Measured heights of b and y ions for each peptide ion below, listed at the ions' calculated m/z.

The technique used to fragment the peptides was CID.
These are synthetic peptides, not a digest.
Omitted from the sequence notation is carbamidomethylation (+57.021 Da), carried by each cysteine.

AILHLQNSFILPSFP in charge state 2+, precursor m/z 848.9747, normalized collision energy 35
mz: 263.139 | y: 2 | assignment: y2
mz: 447.224 | y: 38 | assignment: y4
mz: 560.308 | y: 12 | assignment: y5
mz: 569.324 | y: 3 | assignment: b10 2+
mz: 625.866 | y: 6 | assignment: b11 2+
mz: 673.392 | y: 1 | assignment: y6
mz: 674.393 | y: 4 | assignment: b12 2+
mz: 676.414 | y: 2 | assignment: b6
mz: 717.909 | y: 4 | assignment: b13 2+
mz: 790.457 | y: 4 | assignment: b7
mz: 791.443 | y: 40 | assignment: b14 2+
mz: 813.456 | y: 2 | assignment: y14 2+
mz: 820.460 | y: 6 | assignment: y7
mz: 1021.535 | y: 1 | assignment: y9
mz: 1024.557 | y: 4 | assignment: b9
mz: 1137.641 | y: 23 | assignment: b10
mz: 1250.726 | y: 100 | assignment: b11
mz: 1434.810 | y: 4 | assignment: b13

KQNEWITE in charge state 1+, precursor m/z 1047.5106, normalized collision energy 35
mz: 371.204 | y: 2 | assignment: b3
mz: 500.246 | y: 9 | assignment: b4
mz: 548.271 | y: 1 | assignment: y4
mz: 686.326 | y: 26 | assignment: b5
mz: 791.357 | y: 3 | assignment: y6
mz: 799.410 | y: 100 | assignment: b6
mz: 900.457 | y: 63 | assignment: b7
mz: 919.416 | y: 6 | assignment: y7

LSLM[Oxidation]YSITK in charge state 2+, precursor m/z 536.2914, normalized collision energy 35
mz: 201.123 | y: 12 | assignment: b2
mz: 248.160 | y: 9 | assignment: y2
mz: 314.207 | y: 3 | assignment: b3
mz: 361.245 | y: 6 | assignment: y3
mz: 379.691 | y: 2 | assignment: y6 2+
mz: 436.233 | y: 100 | assignment: y7 2+
mz: 448.277 | y: 19 | assignment: y4
mz: 461.243 | y: 15 | assignment: b4
mz: 479.749 | y: 16 | assignment: y8 2+
mz: 611.340 | y: 44 | assignment: y5
mz: 624.306 | y: 6 | assignment: b5
mz: 711.338 | y: 2 | assignment: b6
mz: 758.375 | y: 50 | assignment: y6
mz: 824.422 | y: 4 | assignment: b7
mz: 871.459 | y: 56 | assignment: y7
mz: 925.470 | y: 3 | assignment: b8
mz: 958.491 | y: 30 | assignment: y8

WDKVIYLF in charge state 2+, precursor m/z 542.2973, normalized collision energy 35
mz: 166.086 | y: 29 | assignment: y1
mz: 279.170 | y: 26 | assignment: y2
mz: 302.114 | y: 7 | assignment: b2
mz: 403.216 | y: 12 | assignment: b6 2+
mz: 430.208 | y: 5 | assignment: b3
mz: 442.234 | y: 26 | assignment: y3
mz: 459.758 | y: 77 | assignment: b7 2+
mz: 529.277 | y: 10 | assignment: b4
mz: 555.318 | y: 3 | assignment: y4
mz: 642.361 | y: 45 | assignment: b5
mz: 654.386 | y: 2 | assignment: y5
mz: 782.481 | y: 16 | assignment: y6
mz: 805.424 | y: 53 | assignment: b6
mz: 897.508 | y: 4 | assignment: y7
mz: 918.508 | y: 100 | assignment: b7

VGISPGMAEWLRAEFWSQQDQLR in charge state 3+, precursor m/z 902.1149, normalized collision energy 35
mz: 357.213 | y: 3 | assignment: b4
mz: 416.262 | y: 2 | assignment: y3
mz: 531.289 | y: 3 | assignment: y4
mz: 604.296 | y: 2 | assignment: y9 2+
mz: 642.328 | y: 2 | assignment: b7
mz: 659.347 | y: 3 | assignment: y5
mz: 749.380 | y: 3 | assignment: b14 2+
mz: 782.387 | y: 5 | assignment: y12 2+
mz: 787.406 | y: 3 | assignment: y6
mz: 822.914 | y: 5 | assignment: b15 2+
mz: 838.929 | y: 3 | assignment: y13 2+
mz: 842.408 | y: 1 | assignment: b9
mz: 874.438 | y: 13 | assignment: y7
mz: 915.953 | y: 2 | assignment: b16 2+
mz: 931.968 | y: 5 | assignment: y14 2+
mz: 959.469 | y: 1 | assignment: b17 2+
mz: 996.490 | y: 6 | assignment: y15 2+
mz: 1023.499 | y: 2 | assignment: b18 2+
mz: 1032.008 | y: 13 | assignment: y16 2+
mz: 1060.517 | y: 5 | assignment: y8
mz: 1087.528 | y: 3 | assignment: b19 2+
mz: 1097.529 | y: 3 | assignment: y17 2+
mz: 1126.039 | y: 8 | assignment: y18 2+
mz: 1141.571 | y: 2 | assignment: b11
mz: 1145.042 | y: 3 | assignment: b20 2+
mz: 1174.566 | y: 100 | assignment: y19 2+
mz: 1207.585 | y: 3 | assignment: y9
mz: 1209.071 | y: 4 | assignment: b21 2+
mz: 1218.082 | y: 37 | assignment: y20 2+
mz: 1265.613 | y: 4 | assignment: b22 2+
mz: 1274.624 | y: 3 | assignment: y21 2+
mz: 1303.134 | y: 5 | assignment: y22 2+

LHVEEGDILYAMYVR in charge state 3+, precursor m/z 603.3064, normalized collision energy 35
mz: 175.119 | y: 2 | assignment: y1
mz: 274.187 | y: 13 | assignment: y2
mz: 320.168 | y: 2 | assignment: y5 2+
mz: 390.680 | y: 2 | assignment: b7 2+
mz: 401.699 | y: 38 | assignment: y6 2+
mz: 437.251 | y: 44 | assignment: y3
mz: 447.222 | y: 18 | assignment: b8 2+
mz: 458.241 | y: 19 | assignment: y7 2+
mz: 479.261 | y: 2 | assignment: b4
mz: 503.764 | y: 73 | assignment: b9 2+
mz: 514.784 | y: 2 | assignment: y8 2+
mz: 568.291 | y: 65 | assignment: y4
mz: 572.297 | y: 2 | assignment: y9 2+
mz: 585.295 | y: 100 | assignment: b10 2+
mz: 608.304 | y: 1 | assignment: b5
mz: 620.814 | y: 49 | assignment: b11 2+
mz: 639.328 | y: 79 | assignment: y5
mz: 686.334 | y: 54 | assignment: b12 2+
mz: 767.866 | y: 40 | assignment: b13 2+
mz: 779.385 | y: 2 | assignment: y13 2+
mz: 780.352 | y: 11 | assignment: b7
mz: 802.392 | y: 80 | assignment: y6
mz: 817.400 | y: 28 | assignment: b14 2+
mz: 893.436 | y: 50 | assignment: b8
mz: 915.476 | y: 11 | assignment: y7
mz: 1006.520 | y: 30 | assignment: b9
mz: 1169.584 | y: 2 | assignment: b10
mz: 1240.621 | y: 2 | assignment: b11